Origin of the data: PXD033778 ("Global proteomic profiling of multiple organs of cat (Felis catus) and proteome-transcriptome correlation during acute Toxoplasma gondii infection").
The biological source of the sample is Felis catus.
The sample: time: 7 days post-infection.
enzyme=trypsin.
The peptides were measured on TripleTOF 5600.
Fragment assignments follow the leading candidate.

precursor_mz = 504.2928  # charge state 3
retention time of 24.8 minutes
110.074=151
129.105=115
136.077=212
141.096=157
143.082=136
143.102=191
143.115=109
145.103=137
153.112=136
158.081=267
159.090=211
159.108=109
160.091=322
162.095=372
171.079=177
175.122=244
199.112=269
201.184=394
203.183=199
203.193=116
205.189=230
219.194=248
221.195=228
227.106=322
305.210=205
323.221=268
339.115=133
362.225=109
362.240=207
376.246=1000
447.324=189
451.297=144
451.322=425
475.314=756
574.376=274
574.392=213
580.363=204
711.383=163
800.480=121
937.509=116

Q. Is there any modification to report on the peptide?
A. Yes. Modification entry: an iTRAQ 8-plex tag on the N-terminus and an iTRAQ 8-plex tag on K8.

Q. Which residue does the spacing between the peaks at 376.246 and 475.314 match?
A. The gap equals 99.068 and corresponds to valine (V), which has a residue mass of 99.068.

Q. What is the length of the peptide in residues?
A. It has 8 residues.

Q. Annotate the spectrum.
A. y1 (451.322); y2 (580.363); y5 (937.509); b1 (376.246); b2 (475.314); b3 (574.392); b5 (800.480); a2 (447.324)

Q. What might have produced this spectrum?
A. [iTRAQ8plex]-AVVPEMEK[iTRAQ8plex] (very high, 99%)

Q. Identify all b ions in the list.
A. b1, b2, b3 and b5.

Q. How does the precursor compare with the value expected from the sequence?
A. The error is -8.0 ppm relative to the theoretical m/z of 504.2968.